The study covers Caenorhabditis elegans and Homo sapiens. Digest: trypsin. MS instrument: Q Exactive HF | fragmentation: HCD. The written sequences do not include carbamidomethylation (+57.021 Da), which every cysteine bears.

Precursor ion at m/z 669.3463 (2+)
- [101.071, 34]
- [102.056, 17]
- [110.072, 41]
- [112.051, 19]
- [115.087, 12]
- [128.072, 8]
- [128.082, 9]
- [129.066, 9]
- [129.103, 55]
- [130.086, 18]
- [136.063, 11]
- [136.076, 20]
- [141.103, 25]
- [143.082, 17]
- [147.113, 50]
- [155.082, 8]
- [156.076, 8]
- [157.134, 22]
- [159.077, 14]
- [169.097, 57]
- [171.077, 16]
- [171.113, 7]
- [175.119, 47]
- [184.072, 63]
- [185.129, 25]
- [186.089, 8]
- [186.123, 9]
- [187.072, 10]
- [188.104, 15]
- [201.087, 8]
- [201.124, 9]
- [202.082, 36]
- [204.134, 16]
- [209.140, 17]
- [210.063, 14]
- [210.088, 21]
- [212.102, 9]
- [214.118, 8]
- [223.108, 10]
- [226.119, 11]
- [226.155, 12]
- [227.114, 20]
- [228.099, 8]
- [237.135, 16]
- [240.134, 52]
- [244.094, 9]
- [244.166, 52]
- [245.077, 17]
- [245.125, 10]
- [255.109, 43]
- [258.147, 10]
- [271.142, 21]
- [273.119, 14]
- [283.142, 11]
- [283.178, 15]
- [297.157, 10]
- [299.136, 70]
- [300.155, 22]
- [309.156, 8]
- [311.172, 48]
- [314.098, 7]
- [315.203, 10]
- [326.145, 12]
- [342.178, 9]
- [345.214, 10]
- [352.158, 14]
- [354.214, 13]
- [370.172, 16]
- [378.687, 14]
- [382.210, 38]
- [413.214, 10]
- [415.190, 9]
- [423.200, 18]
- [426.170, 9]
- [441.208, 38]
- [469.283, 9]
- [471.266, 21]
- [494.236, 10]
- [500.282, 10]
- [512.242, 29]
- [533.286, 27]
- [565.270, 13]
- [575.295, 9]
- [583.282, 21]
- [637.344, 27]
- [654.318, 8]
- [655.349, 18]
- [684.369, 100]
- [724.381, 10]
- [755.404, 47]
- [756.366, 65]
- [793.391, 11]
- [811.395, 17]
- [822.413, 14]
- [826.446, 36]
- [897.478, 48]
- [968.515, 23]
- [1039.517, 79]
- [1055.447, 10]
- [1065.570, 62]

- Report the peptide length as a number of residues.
  Number of residues: 17.

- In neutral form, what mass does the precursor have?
  M = (m/z − 1.00728) × 2 = 1336.678 Da.

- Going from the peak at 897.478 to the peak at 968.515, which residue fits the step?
  Measured gap 71.037 versus residue mass 71.037: a match to alanine (A).

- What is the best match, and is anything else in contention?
  GGSAPAAAAPSGGAAPK
Confidence: 99%
Not ruled out: nothing close

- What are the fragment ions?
  y(1)-H2O = 129.103 | y(1)-NH3 = 130.086 | y(1) = 147.113 | b(3)-H2O = 184.072 | internal-GGA = 186.089 | b(3) = 202.082 | internal-AAA = 214.118 | y(2)-H2O = 226.155 | internal-APA = 240.134 | y(2) = 244.166 | a(4) = 245.125 | b(4)-H2O = 255.109 | b(4) = 273.119 | internal-GAAP = 297.157 | internal-PSGG = 299.136 | internal-APAA = 311.172 | y(3) = 315.203 | a(5) = 342.178 | b(5)-H2O = 352.158 | b(5) = 370.172 | internal-PAAAA = 382.210 | a(6) = 413.214 | b(6)-H2O = 423.200 | b(6) = 441.208 | b(7)-H2O = 494.236 | y(6) = 500.282 | b(7) = 512.242 | y(13)^2+ = 533.286 | b(8)-H2O = 565.270 | b(8) = 583.282 | b(9) = 654.318 | y(8) = 684.369 | y(9) = 755.404 | y(10) = 826.446 | y(11) = 897.478 | y(12) = 968.515 | y(13) = 1065.570

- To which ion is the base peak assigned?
  For m/z 684.369, the assignment is y(8): the last 8 residues (PSGGAAPK), charge 1+.

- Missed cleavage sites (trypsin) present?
  None present.

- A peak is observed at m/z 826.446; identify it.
  m/z 826.446 is identified as y(10), representing the last 10 residues (AAPSGGAAPK), charge 1+.

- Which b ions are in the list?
  b3, b4, b5, b6, b7, b8 and b9.